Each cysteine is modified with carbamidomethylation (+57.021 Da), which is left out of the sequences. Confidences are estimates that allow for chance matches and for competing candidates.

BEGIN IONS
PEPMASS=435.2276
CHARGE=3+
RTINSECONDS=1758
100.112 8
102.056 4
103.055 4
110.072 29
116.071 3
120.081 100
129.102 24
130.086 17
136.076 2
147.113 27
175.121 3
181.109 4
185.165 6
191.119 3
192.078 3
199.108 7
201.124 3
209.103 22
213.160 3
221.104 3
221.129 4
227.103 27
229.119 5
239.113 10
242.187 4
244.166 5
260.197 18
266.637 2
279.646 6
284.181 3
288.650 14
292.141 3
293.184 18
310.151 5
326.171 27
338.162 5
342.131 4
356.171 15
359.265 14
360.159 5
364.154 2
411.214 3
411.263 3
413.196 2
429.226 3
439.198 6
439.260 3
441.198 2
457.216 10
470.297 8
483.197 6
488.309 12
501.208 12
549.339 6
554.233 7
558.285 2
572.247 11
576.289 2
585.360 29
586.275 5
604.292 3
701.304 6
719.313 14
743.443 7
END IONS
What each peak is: y1 +K 147.11, y2 +L 260.20, y3 +V 359.27, y4 +E 488.31, y5 +P 585.36, y5++ 293.18, b3 +FAH 356.17, b4 +T 457.22, b5 +F 604.29, b6 +D 719.31, b6++ 360.16, y1-H2O 129.10, y1-NH3 130.09, y2-H2O 242.19, y4-H2O 470.30, y5-H2O++ 284.18, b3-H2O 338.16, b5-H2O 586.28, b6-H2O 701.30, a2 191.12, a5 576.29, p-H2O+++ 429.23, internal AH-CO 181.11, internal VL-CO 185.17, internal PE-CO 199.11, internal EV-CO 201.12, internal AH 209.10, internal VL 213.16, internal HT-H2O 221.10, internal PE 227.10, internal EV 229.12, internal HT 239.11, internal AHT-H2O 292.14, internal AHT 310.15, internal PEV 326.17, internal DPE 342.13, internal DPEV 441.20, internal HTFD 501.21, immonium E 102.06, immonium H 110.07, immonium F 120.08
Putative peptide: FAHTFDPEVLK
Chance of being right: 99%
Calculated mass: 1302.6608 Da; Share of listed intensity explained: 82%; Bonds covered: 8 of 10; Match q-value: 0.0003; Protein match: Protein disulfide-isomerase (M513_04105, A0A085NG06); Species: Trichuris suis; Measured neutral mass: 1302.661 Da; Order not fixed by the main ion series: F1-H3

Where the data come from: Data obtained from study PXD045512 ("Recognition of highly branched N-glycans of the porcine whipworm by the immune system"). Taxon: Trichuris suis. Digestion protease: trypsin. Instrument of acquisition: Q Exactive.